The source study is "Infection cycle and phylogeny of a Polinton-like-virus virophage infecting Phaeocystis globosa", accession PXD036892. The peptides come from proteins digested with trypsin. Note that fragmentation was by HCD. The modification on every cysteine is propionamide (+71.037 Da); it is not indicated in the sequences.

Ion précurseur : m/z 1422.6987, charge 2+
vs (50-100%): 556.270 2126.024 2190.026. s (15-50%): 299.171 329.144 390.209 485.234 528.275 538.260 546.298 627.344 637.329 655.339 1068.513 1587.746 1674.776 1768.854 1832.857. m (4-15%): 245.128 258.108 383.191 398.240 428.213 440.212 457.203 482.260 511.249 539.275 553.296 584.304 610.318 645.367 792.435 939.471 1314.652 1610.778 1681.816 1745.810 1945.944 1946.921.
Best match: AVAGEAGVPFISASGSEFVEM[Oxidation]FVGVGASR
Chance of being right: 0.98
Close rivals: none
Formula: C126H194N32O41S
Monoisotopic mass: 2843.3800 Da
Source protein: AAA+ ATPase domain-containing protein (PANT1444_LOCUS8057, A0A7S0EH16)
Protein positions: 275-303
Observed mass: 2843.383 Da
Residues whose order the peaks leave open: A1-G4, A6-G7, P9-F10, G15-V19, G24-V25, G26-R29
Peak annotations: int. PF = 245.128, int. AGE = 258.108, b4 = 299.171, int. AGEA = 329.144, y4 = 390.209, b5 = 428.213, a7 = 528.275, b7-18 = 538.260, y6 = 546.298, b7 = 556.270, a8 = 627.344, b8-18 = 637.329, y7 = 645.367, b8 = 655.339, y8 = 792.435, y9 = 939.471, y10 = 1068.513, y15 = 1587.746, y16-64 = 1610.778, y16 = 1674.776, y17-64 = 1681.816, y17 = 1745.810, y18-64 = 1768.854, y18 = 1832.857, y19 = 1945.944